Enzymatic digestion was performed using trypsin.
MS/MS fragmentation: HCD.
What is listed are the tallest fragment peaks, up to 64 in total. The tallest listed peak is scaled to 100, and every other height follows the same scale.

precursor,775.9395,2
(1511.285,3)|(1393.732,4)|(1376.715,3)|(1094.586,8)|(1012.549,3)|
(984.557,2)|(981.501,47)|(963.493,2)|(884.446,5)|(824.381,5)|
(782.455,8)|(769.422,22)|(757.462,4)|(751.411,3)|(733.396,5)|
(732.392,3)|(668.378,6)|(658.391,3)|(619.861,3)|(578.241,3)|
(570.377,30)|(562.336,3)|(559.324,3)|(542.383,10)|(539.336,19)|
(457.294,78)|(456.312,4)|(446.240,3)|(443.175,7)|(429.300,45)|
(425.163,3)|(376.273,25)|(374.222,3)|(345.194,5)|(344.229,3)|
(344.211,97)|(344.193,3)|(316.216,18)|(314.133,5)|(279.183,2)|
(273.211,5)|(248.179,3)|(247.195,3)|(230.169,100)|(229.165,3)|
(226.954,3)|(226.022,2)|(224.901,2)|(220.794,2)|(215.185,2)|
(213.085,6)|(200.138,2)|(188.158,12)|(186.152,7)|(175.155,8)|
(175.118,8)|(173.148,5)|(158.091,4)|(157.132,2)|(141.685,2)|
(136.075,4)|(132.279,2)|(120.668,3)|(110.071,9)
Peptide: [TMT6plex]-NLLPDTEYK[TMT6plex] (prob. 0.99)
Mods: a TMT 6/10/11-plex tag on the N-terminus and a TMT 6/10/11-plex tag on K9 | Calculated mass: 1549.8758 Da | Share of listed intensity explained: 77% | Backbone bonds with an ion: 8 of 8 | Order not shown by the fragments: none
Assignments: Imm-Y 136.075, int. PD 213.085, cleaved tag 230.169, int. PDT 314.133, a1 316.216, b1 344.211, y1 376.273, a2 429.300, int. PDTE 443.175, b2 457.294, y2 539.336, a3 542.383, b3 570.377, y3 668.378, y4-H2O 751.411, y4 769.422, b5 782.455, y5 884.446, y6-H2O 963.493, y6 981.501, b7 1012.549, y7 1094.586